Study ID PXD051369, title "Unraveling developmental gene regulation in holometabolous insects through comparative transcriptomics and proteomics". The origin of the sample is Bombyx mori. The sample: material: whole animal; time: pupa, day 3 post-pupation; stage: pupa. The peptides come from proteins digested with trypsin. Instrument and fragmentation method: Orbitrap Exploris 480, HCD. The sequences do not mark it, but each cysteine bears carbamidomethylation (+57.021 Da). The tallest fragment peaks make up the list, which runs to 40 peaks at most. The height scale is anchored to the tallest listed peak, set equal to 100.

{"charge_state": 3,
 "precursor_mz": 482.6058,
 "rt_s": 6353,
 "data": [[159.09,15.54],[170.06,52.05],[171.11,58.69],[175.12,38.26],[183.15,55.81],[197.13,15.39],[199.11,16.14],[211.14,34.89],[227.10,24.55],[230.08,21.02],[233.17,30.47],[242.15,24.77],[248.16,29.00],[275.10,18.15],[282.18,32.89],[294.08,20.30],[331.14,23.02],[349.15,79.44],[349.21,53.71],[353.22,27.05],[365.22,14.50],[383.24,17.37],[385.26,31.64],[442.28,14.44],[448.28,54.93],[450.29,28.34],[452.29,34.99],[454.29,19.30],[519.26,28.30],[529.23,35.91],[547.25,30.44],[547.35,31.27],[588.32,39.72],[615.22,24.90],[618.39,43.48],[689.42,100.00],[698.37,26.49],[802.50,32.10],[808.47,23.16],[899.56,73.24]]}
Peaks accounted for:
  248.16 y2
  349.21 y3
  448.28 y4
  547.35 y5
  689.42 y7
  802.50 y8
  899.56 y9
  450.29 y9^2+
  171.11 b2
  547.25 b6
  519.26 a6
  183.15 PL-28 internal
  211.14 PL internal
  230.08 GN(+0.98)G internal
  242.15 AAV internal
  282.18 PLA internal
  353.22 PLAA internal
  452.29 PLAAV internal
Match: GIGN(+0.98)GFPLAAVVTTK [95%]
Formula: C66H108N16O20; Calculated monoisotopic mass: 1444.7926 Da; Precursor mass error: +2.1 ppm; Cleavages seen: 8 of 14; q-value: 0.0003; Order taken from the database: G1-I2, G3-F6, T14-K15